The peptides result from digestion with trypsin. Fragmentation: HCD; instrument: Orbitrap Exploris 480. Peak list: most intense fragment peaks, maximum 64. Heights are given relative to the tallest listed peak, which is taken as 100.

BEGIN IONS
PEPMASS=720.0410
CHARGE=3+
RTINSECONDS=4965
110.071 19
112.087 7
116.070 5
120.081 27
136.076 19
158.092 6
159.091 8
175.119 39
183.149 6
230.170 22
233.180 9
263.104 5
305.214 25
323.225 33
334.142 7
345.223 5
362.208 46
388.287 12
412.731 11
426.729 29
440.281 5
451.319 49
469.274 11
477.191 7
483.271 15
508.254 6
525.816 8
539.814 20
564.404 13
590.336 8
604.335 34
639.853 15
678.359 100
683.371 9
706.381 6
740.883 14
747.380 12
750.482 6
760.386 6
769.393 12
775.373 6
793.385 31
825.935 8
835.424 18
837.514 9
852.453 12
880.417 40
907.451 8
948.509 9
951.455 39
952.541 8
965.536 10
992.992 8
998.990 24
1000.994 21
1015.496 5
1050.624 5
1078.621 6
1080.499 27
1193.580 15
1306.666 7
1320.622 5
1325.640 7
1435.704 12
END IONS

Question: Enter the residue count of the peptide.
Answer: 16 residues in total.

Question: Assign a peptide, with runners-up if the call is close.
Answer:
1) (+304.21)-RFDEILEASDGIM(+31.99)VAR	strong, 90%

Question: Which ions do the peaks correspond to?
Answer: y1+ +R 175.12 | y3+ +VA 345.22 | y4+ +M(+31.99) 508.25 | y6+ +GI 678.36 | y7+ +D 793.39 | y8+ +S 880.42 | y9+ +A 951.46 | y10+ +E 1080.50 | y11+ +L 1193.58 | y12+ +I 1306.67 | y13+ +E 1435.70 | b3++ +(+304.21)-RFD 362.21 | b4+ +E 852.45 | b4++ 426.73 | b5+ +I 965.54 | b5++ 483.27 | b6+ +L 1078.62 | b6++ 539.81 | b7++ +E 604.34 | b8++ +A 639.85 | b9++ +S 683.37 | b10++ +D 740.88 | b11++ +G 769.39 | b12++ +I 825.94 | b13++ +M(+31.99) 907.45 | y1-NH3+ 158.09 | y7-H2O+ 775.37 | b3-NH3+ 706.38 | b4-NH3+ 835.42 | b5-NH3+ 948.51 | b11-H2O++ 760.39 | a6+ 1050.62 | int. FD 263.10 | int. GIM(+31.99) 334.14 | imm(R-NH3) 112.09 | imm(F) 120.08 | whole tag 305.21

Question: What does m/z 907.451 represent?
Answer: m/z 907.451 corresponds to b13++, i.e. the first 13 residues (RFDEILEASDGIM), charge 2+.